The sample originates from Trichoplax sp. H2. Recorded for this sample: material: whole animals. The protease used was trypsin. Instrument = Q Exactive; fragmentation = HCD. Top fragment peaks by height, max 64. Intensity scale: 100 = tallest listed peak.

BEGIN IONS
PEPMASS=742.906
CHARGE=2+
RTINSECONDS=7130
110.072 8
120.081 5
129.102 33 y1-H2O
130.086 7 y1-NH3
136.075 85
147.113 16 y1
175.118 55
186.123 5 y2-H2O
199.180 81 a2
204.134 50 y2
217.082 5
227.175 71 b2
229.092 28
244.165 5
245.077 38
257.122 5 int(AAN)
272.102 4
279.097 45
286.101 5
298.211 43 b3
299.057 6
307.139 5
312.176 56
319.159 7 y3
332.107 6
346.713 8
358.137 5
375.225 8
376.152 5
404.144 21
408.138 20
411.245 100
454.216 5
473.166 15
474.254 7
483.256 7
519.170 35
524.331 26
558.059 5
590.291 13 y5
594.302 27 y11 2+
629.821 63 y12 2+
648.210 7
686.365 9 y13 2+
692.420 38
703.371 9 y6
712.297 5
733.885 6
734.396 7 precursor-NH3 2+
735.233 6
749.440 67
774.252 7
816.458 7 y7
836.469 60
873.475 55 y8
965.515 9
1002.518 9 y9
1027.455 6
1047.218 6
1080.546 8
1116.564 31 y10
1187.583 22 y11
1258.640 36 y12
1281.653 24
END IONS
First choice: LLAANEGIIRDDGK, firm
Modifications: none | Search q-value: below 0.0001 | Protein match: Fumarylacetoacetase (TRIADDRAFT_49733, B3RHY9) | Position in protein: 88-101 | Order not shown by the fragments: R10-D11